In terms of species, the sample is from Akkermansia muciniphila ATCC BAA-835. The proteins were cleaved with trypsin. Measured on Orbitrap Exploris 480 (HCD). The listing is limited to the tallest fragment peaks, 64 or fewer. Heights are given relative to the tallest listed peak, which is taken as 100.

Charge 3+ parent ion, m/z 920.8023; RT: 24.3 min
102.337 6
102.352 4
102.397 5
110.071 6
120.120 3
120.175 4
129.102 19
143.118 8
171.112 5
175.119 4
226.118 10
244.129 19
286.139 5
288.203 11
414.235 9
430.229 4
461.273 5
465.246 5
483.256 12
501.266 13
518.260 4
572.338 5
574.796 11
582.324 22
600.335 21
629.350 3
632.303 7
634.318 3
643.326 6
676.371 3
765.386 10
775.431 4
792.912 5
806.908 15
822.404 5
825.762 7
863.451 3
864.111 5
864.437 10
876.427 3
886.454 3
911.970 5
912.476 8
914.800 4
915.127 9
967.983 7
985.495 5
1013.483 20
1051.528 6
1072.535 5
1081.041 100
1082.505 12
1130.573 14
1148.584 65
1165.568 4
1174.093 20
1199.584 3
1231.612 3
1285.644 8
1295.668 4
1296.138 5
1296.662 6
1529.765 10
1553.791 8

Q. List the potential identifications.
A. AVDKSVPEYKNPFHPSTYAHFVAR
Conf.: 99%

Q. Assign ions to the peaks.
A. 175.119 (y1), 629.350 (y5), 863.451 (y7), 1051.528 (y9), 1148.584 (y10), 574.796 (y10^2), 1285.644 (y11), 643.326 (y11^2), 1529.765 (y13), 765.386 (y13^2), 822.404 (y14^2), 886.454 (y15^2), 967.983 (y16^2), 1081.041 (y18^2), 1130.573 (y19^2), 1174.093 (y20^2), 825.762 (y21^3), 171.112 (b2), 286.139 (b3), 414.235 (b4), 501.266 (b5), 600.335 (b6), 806.908 (b14^2), 634.318 (y11-18^2), 1165.568 (y20-17^2), 483.256 (b5-18), 582.324 (b6-18), 1199.584 (b21-18^2), 143.118 (a2), 572.338 (a6), 914.800 (parent-18^3), 915.127 (parent-17^3), 244.129 (int. DK), 430.229 (int. VDKS), 518.260 (int. PEYK), 632.303 (int. PEYKN), 110.071 (immonium H)